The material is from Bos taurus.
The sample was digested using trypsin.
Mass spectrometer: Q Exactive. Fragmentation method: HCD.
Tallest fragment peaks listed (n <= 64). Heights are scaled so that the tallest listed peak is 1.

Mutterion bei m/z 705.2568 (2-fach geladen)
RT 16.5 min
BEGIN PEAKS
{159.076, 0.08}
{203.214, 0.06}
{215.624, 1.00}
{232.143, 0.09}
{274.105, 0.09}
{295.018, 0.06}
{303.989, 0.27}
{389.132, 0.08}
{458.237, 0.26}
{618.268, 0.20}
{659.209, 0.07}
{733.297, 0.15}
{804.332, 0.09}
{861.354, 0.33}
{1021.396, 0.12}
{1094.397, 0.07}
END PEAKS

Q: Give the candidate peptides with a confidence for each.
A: TGDDC[Carbamidomethyl]GADC[Carbamidomethyl]PEGR
Estimated confidence: near certain, 99%

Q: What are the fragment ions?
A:
861.35 y8
458.24 y4
618.27 y5
733.30 y6
1021.40 y9
804.33 y7
274.11 b3
232.14 y2
389.13 b4
159.08 b2
659.21 b7-H2O

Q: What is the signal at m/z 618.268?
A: What appears at m/z 618.268 is y5, namely the last 5 residues (CPEGR), charge 1+.

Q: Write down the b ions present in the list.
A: b2, b3 and b4.